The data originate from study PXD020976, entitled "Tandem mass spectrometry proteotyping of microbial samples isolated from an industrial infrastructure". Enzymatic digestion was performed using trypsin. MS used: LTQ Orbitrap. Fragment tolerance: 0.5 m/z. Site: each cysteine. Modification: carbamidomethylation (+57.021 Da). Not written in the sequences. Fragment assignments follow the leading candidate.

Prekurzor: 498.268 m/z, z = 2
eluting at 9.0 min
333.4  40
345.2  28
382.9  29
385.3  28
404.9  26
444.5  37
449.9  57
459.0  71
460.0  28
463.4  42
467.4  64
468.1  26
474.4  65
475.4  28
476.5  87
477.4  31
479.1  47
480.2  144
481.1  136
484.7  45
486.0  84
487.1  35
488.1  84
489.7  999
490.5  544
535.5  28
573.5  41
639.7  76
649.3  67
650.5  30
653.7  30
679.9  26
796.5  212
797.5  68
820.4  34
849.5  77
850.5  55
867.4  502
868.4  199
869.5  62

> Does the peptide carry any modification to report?
No.

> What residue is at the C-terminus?
K (lysine).

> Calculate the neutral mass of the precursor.
994.521 Da, which is the difference m/z − 1.00728 multiplied by 2.

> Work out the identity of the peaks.
prec-H2O++	489.7
y7+	867.4
y6+	796.5
y7+ isotope	868.4
y6+ isotope	797.5
y5+	649.3
y5+ isotope	650.5

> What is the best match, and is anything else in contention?
KAFNTTWK, probability 0.99

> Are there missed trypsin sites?
1; cleavage was missed after K1.

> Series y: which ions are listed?
y5, y6 and y7.

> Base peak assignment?
Peak m/z 489.7 -> prec-H2O++: the whole peptide after loss of water.

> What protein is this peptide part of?
Aldehyde dehydrogenase (LEL_02571, A0A162IWG6, Akanthomyces lecanii), residues 67 to 74.